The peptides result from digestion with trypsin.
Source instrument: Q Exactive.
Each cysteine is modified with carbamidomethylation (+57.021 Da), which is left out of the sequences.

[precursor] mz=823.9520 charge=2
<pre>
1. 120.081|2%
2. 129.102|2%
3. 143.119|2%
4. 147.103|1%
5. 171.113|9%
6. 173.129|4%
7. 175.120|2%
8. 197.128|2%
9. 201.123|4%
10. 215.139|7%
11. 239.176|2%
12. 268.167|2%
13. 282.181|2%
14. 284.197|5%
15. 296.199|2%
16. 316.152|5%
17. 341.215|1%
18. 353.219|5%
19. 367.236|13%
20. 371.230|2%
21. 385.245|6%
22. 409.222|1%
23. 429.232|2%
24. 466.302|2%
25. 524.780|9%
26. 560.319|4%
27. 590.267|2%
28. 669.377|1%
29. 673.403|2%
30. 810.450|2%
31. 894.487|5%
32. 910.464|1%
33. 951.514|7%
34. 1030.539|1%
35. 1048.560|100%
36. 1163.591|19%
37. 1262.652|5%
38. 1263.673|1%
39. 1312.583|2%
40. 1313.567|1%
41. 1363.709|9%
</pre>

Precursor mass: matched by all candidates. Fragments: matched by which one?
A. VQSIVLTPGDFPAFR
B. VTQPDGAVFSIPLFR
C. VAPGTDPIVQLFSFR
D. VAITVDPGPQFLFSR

D, sequence VAITVDPGPQFLFSR. The b and y ions that match come to 1 for A, 2 for B, 5 for C and 13 for D.

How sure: 99%
Ion assignments: immonium F at 120.08, a2 at 143.12, b2 at 171.11, int TV-CO at 173.13, y1 at 175.12, int IT-H2O at 197.13, int TV at 201.12, int IT at 215.14, b3 at 284.20, int TVD at 316.15, b4-H2O at 367.24, b4 at 385.25, y3 at 409.22, b5-H2O at 466.30, y9++ at 524.78, y5 at 669.38, y7 at 894.49, y8 at 951.51, y9-H2O at 1030.54, y9 at 1048.56, y10 at 1163.59, y11 at 1262.65, y12 at 1363.71